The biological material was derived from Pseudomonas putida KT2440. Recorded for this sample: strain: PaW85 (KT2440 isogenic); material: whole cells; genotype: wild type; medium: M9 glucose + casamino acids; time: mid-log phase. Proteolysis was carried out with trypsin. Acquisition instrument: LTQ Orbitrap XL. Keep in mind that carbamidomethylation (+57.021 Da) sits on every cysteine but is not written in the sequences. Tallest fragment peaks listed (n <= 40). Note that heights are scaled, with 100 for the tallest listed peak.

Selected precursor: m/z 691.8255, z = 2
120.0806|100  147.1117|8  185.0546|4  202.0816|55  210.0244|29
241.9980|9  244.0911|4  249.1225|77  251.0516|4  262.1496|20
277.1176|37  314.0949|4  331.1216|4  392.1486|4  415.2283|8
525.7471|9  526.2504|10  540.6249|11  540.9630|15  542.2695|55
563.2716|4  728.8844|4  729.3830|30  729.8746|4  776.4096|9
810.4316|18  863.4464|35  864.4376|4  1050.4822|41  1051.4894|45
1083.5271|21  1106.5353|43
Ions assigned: 147.1117 = y1 +K, 776.4096 = y7, 863.4464 = y8 +S, 1106.5353 = y10 +DQ, 277.1176 = b2 +FE, 392.1486 = b3 +D, 249.1225 = a2, 202.0816 = internal SN, 244.0911 = internal DQ, 331.1216 = internal DQS, 120.0806 = imm(F)
Candidates, best first:
#1 FEDQSDSNTLVK 0.90
Formula: C58H91N15O24; Monoisotopic mass: 1381.6361 Da; Precursor error: +0.2 ppm; Share of listed intensity explained: 52%; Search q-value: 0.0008; From protein: RNA helicase (hrpA, Q88EC0); Measured neutral mass: 1381.636 Da; Residues the ladder does not order: F1-E2, D6-V11